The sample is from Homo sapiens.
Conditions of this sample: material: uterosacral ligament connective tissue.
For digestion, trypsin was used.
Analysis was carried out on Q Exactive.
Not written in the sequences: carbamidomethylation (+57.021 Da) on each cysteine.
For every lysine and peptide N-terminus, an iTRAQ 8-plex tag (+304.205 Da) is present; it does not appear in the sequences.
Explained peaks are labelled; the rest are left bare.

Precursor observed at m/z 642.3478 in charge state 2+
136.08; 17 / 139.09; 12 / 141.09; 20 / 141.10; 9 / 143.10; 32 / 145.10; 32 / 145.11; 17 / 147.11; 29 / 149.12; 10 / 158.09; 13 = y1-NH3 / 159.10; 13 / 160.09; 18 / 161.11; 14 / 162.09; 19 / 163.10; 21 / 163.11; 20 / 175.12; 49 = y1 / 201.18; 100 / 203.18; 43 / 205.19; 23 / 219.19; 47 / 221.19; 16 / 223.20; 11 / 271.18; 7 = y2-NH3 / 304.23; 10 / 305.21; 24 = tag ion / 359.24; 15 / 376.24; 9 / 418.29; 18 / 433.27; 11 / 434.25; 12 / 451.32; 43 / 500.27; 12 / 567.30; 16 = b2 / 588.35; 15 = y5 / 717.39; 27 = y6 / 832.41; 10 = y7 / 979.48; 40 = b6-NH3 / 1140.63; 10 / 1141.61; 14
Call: FDEATQLR
Reliability: near certain
Molecular formula: C49[13C]7H90N15[15N]O18
Precursor error: -1.1 ppm
Explained intensity: 23%
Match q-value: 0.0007
Protein's organism: Homo sapiens
Observed mass: 1282.681 Da
Residues whose order the peaks leave open: A4-L7